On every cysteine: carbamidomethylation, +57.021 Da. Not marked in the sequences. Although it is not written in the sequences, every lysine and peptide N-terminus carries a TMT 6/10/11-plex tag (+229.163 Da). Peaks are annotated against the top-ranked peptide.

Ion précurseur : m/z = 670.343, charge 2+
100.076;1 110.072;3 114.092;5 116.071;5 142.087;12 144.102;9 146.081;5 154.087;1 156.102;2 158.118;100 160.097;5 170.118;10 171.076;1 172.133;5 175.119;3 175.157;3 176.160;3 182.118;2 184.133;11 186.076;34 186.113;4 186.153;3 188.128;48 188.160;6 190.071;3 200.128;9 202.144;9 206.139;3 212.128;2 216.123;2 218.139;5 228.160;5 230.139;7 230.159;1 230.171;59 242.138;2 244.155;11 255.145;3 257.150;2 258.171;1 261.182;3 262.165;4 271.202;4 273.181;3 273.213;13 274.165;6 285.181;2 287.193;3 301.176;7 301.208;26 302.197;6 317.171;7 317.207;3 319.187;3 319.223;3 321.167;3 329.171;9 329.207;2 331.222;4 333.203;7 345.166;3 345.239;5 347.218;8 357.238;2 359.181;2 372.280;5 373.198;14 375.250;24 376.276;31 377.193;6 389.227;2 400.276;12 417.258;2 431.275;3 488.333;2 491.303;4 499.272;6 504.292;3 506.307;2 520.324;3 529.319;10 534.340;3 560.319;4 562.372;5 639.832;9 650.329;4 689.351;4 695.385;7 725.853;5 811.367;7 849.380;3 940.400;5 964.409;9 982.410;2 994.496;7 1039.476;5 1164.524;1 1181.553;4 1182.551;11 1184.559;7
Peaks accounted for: 376.276 (y1 +K), 491.303 (y2 +D), 811.367 (y4 +CC), 940.400 (y5 +E), 1039.476 (y6 +V), 301.208 (b1 +A), 400.276 (b2 +V), 529.319 (b3 +E), 689.351 (b4 +C), 849.380 (b5 +C), 964.409 (b6 +D), 273.213 (a1), 372.280 (a2), 230.171 (intact tag)
Peptide matches: {"AVECCDK": "secure"}
PTMs: only the fixed ones
Chemical formula: C49[13C]8H96N12[15N]2O18S2
Theoretical neutral mass: 1338.6678 Da
Explained intensity: 25%
Bond coverage: 6 of 6
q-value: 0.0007
Source protein: Peptidyl-prolyl cis-trans isomerase FKBP5 (Fkbp5, Q64378)
Position in protein: 336-342
Taxon: Mus musculus
Observed mass: 1338.671 Da
Order not fixed by the main ion series: none

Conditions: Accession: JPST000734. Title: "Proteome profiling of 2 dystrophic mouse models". This one is from Mus musculus. Conditions of this sample: strain: C57BL/6 background; material: tibialis anterior muscle; health: mixed: healthy and Duchenne muscular dystrophy models; time: 80 weeks of age; multiplexed genotypes: wild type, mdx, mdx52 (3 mice each); fraction: IEF fraction 43. Proteins were proteolysed with trypsin. Fragmentation was carried out by HCD, with Q Exactive as the instrument.